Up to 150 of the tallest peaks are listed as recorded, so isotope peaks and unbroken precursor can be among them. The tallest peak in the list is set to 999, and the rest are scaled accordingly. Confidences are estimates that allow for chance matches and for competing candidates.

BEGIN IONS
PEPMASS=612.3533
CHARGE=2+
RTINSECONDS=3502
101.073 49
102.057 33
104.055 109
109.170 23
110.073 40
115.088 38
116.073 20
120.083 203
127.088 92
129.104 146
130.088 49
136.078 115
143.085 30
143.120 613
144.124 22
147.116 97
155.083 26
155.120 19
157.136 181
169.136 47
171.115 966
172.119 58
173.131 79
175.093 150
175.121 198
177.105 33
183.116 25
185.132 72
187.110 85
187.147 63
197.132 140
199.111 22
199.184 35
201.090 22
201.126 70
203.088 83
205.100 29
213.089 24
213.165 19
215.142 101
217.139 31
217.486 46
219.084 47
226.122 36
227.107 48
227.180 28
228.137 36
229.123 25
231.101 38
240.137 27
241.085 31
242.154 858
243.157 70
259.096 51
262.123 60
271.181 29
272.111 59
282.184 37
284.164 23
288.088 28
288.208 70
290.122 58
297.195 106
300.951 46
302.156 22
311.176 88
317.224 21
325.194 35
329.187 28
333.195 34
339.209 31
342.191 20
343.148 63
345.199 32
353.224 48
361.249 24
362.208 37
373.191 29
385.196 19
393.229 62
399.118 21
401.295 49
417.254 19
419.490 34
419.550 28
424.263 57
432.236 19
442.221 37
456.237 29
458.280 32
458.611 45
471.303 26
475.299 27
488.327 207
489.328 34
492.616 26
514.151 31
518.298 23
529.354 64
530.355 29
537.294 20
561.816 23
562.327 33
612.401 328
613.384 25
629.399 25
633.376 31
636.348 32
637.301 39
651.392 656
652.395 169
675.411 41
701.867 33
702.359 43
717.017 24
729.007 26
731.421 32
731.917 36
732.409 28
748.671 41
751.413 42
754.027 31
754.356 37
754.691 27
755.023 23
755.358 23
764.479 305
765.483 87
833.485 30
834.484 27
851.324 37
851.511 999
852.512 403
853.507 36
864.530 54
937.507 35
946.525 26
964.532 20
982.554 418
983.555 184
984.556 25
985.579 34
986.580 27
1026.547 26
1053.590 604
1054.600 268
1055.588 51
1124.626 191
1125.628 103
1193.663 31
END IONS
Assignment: VAAMSIYSLIR
How sure: 0.99
Formula: C55H94N14O15S
Monoisotopic mass: 1222.6744 Da
Mass error: +14.4 ppm
Bonds covered: 10 of 10
Observed mass: 1222.692 Da
Cleavage: one end was not made by the enzyme
Residues the ladder does not order: none
Peaks accounted for: 851.51 (y7) | 171.12 (b2) | 242.15 (b3) | 651.39 (y5) | 143.12 (a2) | 1053.59 (y9) | 982.55 (y8) | 852.51 (y7 M+1) | 764.48 (y6) | 1054.60 (y9 M+1) | 488.33 (y4) | 175.12 (y1) | 1124.63 (y10) | 983.56 (y8 M+1) | 652.40 (y5 M+1) | 175.09 (int. AM-CO) | 136.08 (Imm-Y) | 104.06 (Imm-M) | 1125.63 (y10 M+1) | 765.48 (y6 M+1) | 203.09 (int. AM) | 173.13 (int. SI-CO) | 243.16 (b3 M+1) | 288.21 (y2) | 201.13 (int. SI) | 272.11 (int. AMS-H2O) | 290.12 (int. AMS) | 172.12 (b2 M+1) | 401.30 (y3) | 219.08 (int. MS) | 115.09 (int. AA-CO) | 442.22 (b5-H2O) | 199.18 (int. LI-CO) | 489.33 (y4 M+1) | 633.38 (y5-H2O) | 143.09 (int. AA) | 271.18 (y2-NH3) | 227.18 (int. LI) | 471.30 (y4-NH3) | 183.12 (int. SI-H2O) | 984.56 (y8 M+2) | 518.30 (y9-H2O++) | 144.12 (a2 M+1) | 417.25 (y7-H2O++)

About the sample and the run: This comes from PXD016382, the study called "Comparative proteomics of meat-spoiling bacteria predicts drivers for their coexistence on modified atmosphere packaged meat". Conditions of this sample: material: bacterial cells; medium: meat simulation medium; time: exponential growth phase. Enzyme: trypsin. Instrument: Q Exactive HF-X, HCD.